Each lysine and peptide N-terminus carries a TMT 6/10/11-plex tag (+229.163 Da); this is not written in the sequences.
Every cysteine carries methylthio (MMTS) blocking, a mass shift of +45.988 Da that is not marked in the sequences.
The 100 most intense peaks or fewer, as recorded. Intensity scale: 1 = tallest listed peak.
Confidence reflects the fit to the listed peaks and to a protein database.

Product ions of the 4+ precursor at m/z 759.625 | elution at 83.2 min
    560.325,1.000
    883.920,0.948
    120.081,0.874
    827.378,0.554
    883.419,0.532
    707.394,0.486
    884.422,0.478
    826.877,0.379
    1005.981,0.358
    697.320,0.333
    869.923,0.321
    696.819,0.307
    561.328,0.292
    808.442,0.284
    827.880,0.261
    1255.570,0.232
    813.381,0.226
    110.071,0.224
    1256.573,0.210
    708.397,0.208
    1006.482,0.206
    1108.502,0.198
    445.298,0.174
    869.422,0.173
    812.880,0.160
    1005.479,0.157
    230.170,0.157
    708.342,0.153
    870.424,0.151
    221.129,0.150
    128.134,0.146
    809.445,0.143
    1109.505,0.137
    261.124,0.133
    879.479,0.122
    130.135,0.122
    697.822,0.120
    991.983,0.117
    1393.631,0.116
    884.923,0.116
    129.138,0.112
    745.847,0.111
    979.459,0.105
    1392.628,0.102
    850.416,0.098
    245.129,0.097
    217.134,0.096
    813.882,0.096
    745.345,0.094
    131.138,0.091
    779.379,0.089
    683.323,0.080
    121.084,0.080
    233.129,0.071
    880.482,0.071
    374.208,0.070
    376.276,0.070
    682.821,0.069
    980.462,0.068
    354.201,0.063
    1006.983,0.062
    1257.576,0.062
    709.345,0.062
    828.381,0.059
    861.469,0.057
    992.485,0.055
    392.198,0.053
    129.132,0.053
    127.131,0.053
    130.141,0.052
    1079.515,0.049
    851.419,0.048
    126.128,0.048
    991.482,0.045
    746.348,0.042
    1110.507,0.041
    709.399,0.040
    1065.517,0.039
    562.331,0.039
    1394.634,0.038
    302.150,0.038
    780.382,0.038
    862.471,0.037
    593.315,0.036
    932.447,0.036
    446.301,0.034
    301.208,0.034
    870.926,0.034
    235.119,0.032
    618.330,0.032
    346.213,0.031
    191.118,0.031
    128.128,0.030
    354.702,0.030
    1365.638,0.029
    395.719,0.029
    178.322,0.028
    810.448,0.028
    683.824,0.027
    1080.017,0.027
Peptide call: AYEDAAEEFHPYIPFFATFDS(-h2o)K
Probability correct: 90%
Mods: dehydration on S21; Elemental formula: C140[13C]8H201N27[15N]2O40; Calculated mass: 3034.4795 Da; Cleavages seen: 19 of 21; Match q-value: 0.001; Source protein: Calsequestrin-1 (Casq1, O09165); Protein positions: 196-217; Organism: Mus musculus
Peaks accounted for:
* 110.071 = imm(H)
* 120.081 = imm(F)
* 121.084 = imm(F) iso1
* 126.128 = reporter
* 127.131 = reporter
* 128.128 = reporter
* 128.134 = reporter
* 129.132 = reporter
* 129.138 = reporter
* 130.135 = reporter
* 130.141 = reporter
* 131.138 = reporter
* 217.134 = internal-PF-CO
* 230.170 = cleaved tag
* 233.129 = internal-PY-CO
* 235.119 = internal-HP
* 245.129 = internal-PF
* 261.124 = internal-PY
* 301.208 = b1
* 354.201 = y4^2
* 354.702 = y4^2 iso1
* 374.208 = internal-PYI
* 376.276 = y1
* 392.198 = internal-PFF
* 395.719 = y5-H2O^2
* 445.298 = y2
* 446.301 = y2 iso1
* 560.325 = y3
* 561.328 = y3 iso1
* 562.331 = y3 iso2
* 593.315 = b3
* 618.330 = internal-PYIPF
* 696.819 = b10^2
* 697.320 = b10^2 iso1
* 697.822 = b10^2 iso2
* 707.394 = y4
* 708.342 = b4
* 708.397 = y4 iso1
* 709.345 = b4 iso1
* 709.399 = y4 iso2
* 745.345 = b11^2
* 745.847 = b11^2 iso1
* 746.348 = b11^2 iso2
* 779.379 = b5
* 780.382 = b5 iso1
* 808.442 = y5
* 809.445 = y5 iso1
* 810.448 = y5 iso2
* 826.877 = b12^2
* 827.378 = b12^2 iso1
* 827.880 = b12^2 iso2
* 828.381 = b12^2 iso3
* 850.416 = b6
* 851.419 = b6 iso1
* 861.469 = y6-H2O
* 862.471 = y6-H2O iso1
* 879.479 = y6
* 880.482 = y6 iso1
* 883.419 = b13^2
* 883.920 = b13^2 iso1
* 884.422 = b13^2 iso2
* 884.923 = b13^2 iso3
* 979.459 = b7
* 980.462 = b7 iso1
* 1005.479 = b15^2
* 1005.981 = b15^2 iso1
* 1006.482 = b15^2 iso2
* 1006.983 = b15^2 iso3
* 1108.502 = b8
* 1109.505 = b8 iso1
* 1110.507 = b8 iso2
* 1255.570 = b9
* 1256.573 = b9 iso1
* 1257.576 = b9 iso2
* 1392.628 = b10
* 1393.631 = b10 iso1
* 1394.634 = b10 iso2

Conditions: The sample is from Mus musculus. Enzymatic digestion was performed using trypsin. Recorded on Orbitrap Fusion Lumos.